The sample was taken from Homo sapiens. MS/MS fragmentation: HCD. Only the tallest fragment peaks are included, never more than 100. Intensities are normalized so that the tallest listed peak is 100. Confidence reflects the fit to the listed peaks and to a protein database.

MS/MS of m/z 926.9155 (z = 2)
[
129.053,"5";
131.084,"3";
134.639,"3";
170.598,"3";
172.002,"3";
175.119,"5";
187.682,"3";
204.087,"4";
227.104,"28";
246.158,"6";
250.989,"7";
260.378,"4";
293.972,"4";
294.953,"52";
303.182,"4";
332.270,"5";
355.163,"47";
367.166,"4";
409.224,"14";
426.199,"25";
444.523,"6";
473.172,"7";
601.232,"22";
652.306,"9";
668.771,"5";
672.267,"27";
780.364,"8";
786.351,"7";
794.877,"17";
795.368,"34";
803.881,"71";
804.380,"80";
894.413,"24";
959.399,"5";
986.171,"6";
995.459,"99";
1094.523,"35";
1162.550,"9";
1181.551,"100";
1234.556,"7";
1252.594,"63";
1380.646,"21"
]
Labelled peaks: y1 (175.12); y2 (246.16); y3 (409.22); y5 (652.31); y6 (780.36); y7 (894.41); y8 (995.46); y9 (1094.52); y10 (1181.55); y11 (1252.59); y12 (1380.65); y14²⁺ (803.88); b4 (473.17); b5 (601.23); b6 (672.27); y14-H2O²⁺ (794.88); y14-NH3²⁺ (795.37); PE internal (227.10); PEQ internal (355.16); PEQA internal (426.20); y14²⁺ 13C (804.38)
First choice: MDPEQASVTNQNEYAR
Probability: 99%
Alternative assignments: none
Modified residues: none
Formula: C75H117N23O30S
Theoretical neutral mass: 1851.8057 Da
Intensity explained: 83%
Cleavages seen: 12 of 15
Protein: Palmitoyltransferase ZDHHC20 (ZDHHC20, Q5W0Z9)
Protein positions: 299-314
Protein's organism: Homo sapiens
Stretches of unproven order: M1-D2, P3-E4, N12-E13